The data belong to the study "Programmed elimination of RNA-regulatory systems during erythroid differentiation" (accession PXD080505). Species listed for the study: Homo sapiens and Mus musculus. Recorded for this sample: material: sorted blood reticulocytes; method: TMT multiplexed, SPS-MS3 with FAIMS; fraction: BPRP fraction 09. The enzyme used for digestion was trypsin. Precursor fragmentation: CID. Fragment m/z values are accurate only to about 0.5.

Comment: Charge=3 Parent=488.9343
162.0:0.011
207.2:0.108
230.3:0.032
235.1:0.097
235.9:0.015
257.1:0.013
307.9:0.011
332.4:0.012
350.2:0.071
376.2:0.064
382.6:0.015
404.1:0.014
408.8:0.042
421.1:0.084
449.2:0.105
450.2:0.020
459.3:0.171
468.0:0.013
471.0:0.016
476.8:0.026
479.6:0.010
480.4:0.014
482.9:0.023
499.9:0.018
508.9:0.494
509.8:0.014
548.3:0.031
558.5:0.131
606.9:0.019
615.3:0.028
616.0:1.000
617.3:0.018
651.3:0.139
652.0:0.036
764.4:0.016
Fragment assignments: {"a2": 207.2, "b2": 235.1, "b3": 350.2, "y1": 376.2, "y5^2": 408.8, "a4": 421.1, "b4": 449.2, "y6^2": 459.3, "b9^2": 476.8, "prec-18^3": 482.9, "y7^2": 508.9, "b5": 548.3, "y8^2": 558.5, "y9^2": 616.0, "y10^2": 651.3}
Ranking:
  YADVVTTTTHK[+229.1629]	99%
PTMs: a TMT 6/10/11-plex tag on K11
Calculated monoisotopic mass: 1463.7823 Da
Share of listed intensity explained: 88%
Cleavages seen: 8 of 10
Source protein: Serine hydroxymethyltransferase, mitochondrial (Shmt2, Q9CZN7)
Observed mass: 1463.781 Da